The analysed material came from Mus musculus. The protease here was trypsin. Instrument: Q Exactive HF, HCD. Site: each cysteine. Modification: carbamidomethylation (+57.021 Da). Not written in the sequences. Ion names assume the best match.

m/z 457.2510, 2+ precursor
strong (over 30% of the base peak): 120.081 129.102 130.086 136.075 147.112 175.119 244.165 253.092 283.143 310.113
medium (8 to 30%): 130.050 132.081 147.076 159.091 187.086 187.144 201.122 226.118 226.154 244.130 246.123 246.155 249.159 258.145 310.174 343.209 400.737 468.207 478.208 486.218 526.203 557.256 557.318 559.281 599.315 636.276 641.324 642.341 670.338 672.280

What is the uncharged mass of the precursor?
Mass (neutral) 912.487 Da, computed as (m/z − 1.00728) × 2.

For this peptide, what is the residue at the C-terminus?
The residue is lysine (K).

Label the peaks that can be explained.
147.112 = y1 +K; 244.165 = y2 +P; 486.218 = b4; 557.256 = b5 +A; 670.338 = b6 +L; 129.102 = y1-H2O; 130.086 = y1-NH3; 226.154 = y2-H2O; 468.207 = b4-H2O; 642.341 = a6

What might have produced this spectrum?
[+42.0106]-ADKEALPK 0.99

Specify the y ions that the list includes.
y1 and y2.

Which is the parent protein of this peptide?
Protein HTATIP2 (Htatip2, Q9Z2G9), residues 2 to 9.